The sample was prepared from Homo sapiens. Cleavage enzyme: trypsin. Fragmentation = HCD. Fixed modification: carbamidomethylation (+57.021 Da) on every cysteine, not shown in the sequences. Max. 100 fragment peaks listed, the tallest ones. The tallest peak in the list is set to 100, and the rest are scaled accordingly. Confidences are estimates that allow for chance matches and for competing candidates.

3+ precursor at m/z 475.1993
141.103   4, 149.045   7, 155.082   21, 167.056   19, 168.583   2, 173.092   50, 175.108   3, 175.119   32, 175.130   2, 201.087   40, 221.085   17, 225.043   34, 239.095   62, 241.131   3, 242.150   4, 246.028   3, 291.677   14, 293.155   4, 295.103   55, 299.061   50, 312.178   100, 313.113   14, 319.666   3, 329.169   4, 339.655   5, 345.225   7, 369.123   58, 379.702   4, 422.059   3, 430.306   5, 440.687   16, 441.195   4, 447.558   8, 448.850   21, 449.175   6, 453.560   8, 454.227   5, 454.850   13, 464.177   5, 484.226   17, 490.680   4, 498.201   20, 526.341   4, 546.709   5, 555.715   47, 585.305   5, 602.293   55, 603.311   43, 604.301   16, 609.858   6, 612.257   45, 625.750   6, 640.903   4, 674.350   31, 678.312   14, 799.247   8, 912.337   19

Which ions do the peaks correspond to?
y1	175.119
y2	312.178
y4	484.226
y6	678.312
y6^2+	339.655
y8^2+	440.687
y9^2+	498.201
y10^2+	555.715
y11^2+	612.257
b2	201.087
y10-H2O^2+	546.709
a2	173.092

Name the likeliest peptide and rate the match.
AELDDSDGHGN[Deamidated]HR, 0.99

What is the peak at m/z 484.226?
You are looking at y4 at m/z 484.226, which corresponds to the last 4 residues (GNHR), charge 1+.

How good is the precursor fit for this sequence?
The calculated m/z comes out at 475.1993, for an error of +0.1 ppm.

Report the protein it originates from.
Solute carrier family 12 member 4 (SLC12A4, Q9UP95), residues 32 to 44.